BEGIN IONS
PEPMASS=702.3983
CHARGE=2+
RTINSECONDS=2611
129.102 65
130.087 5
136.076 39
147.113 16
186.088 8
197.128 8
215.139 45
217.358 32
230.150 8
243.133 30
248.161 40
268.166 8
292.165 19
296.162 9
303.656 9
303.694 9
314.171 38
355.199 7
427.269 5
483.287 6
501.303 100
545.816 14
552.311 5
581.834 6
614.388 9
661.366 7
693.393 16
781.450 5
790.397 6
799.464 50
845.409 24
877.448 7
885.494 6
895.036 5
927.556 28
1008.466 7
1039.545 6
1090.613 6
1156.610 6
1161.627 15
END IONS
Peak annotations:
y1-H2O 129.102
y1-NH3 130.087
imm Y 136.076
y1 147.113
internal GQ 186.088
a2 215.139
y2-H2O 230.150
b2 243.133
y2 248.161
internal IPG 268.166
internal YK 292.165
b3-H2O 296.162
b3 314.171
internal PGVT 355.199
internal KGQI 427.269
y5-H2O 483.287
y5 501.303
y10(2+) 545.816
y6 614.388
parent-H2O(2+) 693.393
y8-H2O 781.450
b7 790.397
y8 799.464
b8-H2O 885.494
y9 927.556
b10-H2O 1039.545
y10 1090.613
Peptide call: ELAYKGQIPGVTK
Chance of being right: 99%
Runners-up: none in contention
Modifications: none; Formula: C64H106N16O19; Mass error: +0.0 ppm; Bonds covered: 8 of 12; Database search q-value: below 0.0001; Protein: Small ribosomal subunit protein uS14 (rpsZ, Q8DS26); Species: Streptococcus mutans

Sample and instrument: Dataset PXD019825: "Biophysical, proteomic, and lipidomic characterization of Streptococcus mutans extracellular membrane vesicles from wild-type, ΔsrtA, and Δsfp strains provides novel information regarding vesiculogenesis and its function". Sample species: Streptococcus mutans serotype C. Experimental condition: material: cytoplasmic membrane; medium: Terleckyj defined medium; genotype: wild type. The digest was prepared with trypsin. Mass spectrometer: Q Exactive HF.